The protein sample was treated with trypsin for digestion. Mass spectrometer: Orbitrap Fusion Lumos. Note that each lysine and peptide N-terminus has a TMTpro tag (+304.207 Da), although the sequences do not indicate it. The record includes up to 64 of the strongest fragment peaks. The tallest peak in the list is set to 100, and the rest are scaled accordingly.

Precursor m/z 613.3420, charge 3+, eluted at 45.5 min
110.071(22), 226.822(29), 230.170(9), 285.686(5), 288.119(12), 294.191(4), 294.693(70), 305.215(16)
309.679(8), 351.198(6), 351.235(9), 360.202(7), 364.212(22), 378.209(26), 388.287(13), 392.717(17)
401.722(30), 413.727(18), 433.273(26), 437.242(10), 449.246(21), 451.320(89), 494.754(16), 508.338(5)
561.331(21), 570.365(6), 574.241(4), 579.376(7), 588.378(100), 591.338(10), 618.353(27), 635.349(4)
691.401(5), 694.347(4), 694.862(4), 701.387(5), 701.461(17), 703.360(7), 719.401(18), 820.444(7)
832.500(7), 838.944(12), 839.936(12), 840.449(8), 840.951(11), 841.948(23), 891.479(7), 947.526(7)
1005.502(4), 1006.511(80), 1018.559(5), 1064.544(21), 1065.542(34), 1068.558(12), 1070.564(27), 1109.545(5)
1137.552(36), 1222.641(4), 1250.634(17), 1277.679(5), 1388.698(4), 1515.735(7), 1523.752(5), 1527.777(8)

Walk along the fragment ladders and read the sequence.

Precursor m/z = 613.3420, charge = 3+, neutral mass = 1837.004 Da.

With water plus a proton (19.018) as the starting point, the y ladder from the C-terminus reads:
y1 451.320: +432.302 = K(+304.21)
y2 588.378: +137.058 = H
y3 701.461: +113.083 = L/I
y4 832.500: +131.039 = M
y5 947.526: +115.026 = D
y6 1018.559: +71.033 = A
y(n) 1277.679: +259.120 = maybe C + R; order not shown
Gap from the last y ion to MH+: 560.33 = maybe Q + Q, after taking off the terminal +304.21

For the b series, read from the N-terminus and start from a proton (1.007):
b1 433.273: +432.266 = Q with the terminal +304.21
b2 561.331: +128.058 = Q
b3 618.353: +57.022 = G
b4 719.401: +101.048 = T
b5 820.444: +101.043 = T
b6 891.479: +71.035 = A
b7 1006.511: +115.032 = D
b8 1137.552: +131.041 = M
b9 1250.634: +113.082 = L/I
Gap between the last b ion and the whole peptide (MH+, less water): 569.37 = maybe H + K(+304.21); order not shown

We match the spectrum to QQGTTADMIHK, calculated mass 1837.001 Da. Note that the steps do not separate L from I.

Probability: 99%
Peak annotations: 588.378 is y2, 451.320 is y1, 1006.511 is b7, 294.693 is y2 2+, 1137.552 is b8, 618.353 is b3, 433.273 is b1, 110.071 is imm(H), 561.331 is b2, 719.401 is b4, 701.461 is y3, 1250.634 is b9, 305.215 is intact tag, 288.119 is int. TAD, 351.235 is y3 2+, 891.479 is b6, 832.500 is y4, 820.444 is b5, 947.526 is y5, 570.365 is y2-H2O, 1018.559 is y6, 1277.679 is y9, 691.401 is a4, 701.387 is b4-H2O, 694.347 is b10 2+, 694.862 is y10-NH3 2+, 1222.641 is a9